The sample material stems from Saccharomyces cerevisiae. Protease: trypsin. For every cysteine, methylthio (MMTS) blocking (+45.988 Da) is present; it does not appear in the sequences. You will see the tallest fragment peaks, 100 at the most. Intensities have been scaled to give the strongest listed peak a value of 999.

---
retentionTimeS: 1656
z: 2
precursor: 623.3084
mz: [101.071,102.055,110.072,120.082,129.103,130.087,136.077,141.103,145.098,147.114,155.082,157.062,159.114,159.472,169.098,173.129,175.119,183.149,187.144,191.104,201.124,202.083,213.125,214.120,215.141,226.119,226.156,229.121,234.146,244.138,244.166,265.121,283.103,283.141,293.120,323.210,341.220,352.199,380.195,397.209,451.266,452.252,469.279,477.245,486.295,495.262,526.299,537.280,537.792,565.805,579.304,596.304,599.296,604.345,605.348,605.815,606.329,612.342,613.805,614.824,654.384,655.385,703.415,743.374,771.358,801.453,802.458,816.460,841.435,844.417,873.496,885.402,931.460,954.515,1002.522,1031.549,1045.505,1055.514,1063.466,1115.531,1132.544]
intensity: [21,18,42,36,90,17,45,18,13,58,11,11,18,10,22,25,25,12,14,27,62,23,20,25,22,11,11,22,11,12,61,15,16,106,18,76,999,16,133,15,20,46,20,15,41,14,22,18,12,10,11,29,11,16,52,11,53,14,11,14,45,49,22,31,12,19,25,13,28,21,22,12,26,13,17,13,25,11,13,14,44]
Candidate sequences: {"ISNSTFAQYSK": "probable"}
Theoretical neutral mass: 1244.6037 Da
Backbone bonds with an ion: 9 of 10
Protein match: Probable quinone oxidoreductase (ZTA1, P38230)
Taxon: Saccharomyces cerevisiae
Observed mass: 1244.602 Da
Peptide ends: one end was not made by the enzyme
Residues whose order the peaks leave open: A7-Q8
Peaks accounted for: y1 at 147.114, y2 at 234.146, y3 at 397.209, y5 at 596.304, y6 at 743.374, y7 at 844.417, y8 at 931.460, y9 at 1045.505, y10 at 1132.544, b2 at 201.124, y1-H2O at 129.103, y1-NH3 at 130.087, a2 at 173.129, immonium Q at 101.071, immonium F at 120.082, immonium Y at 136.077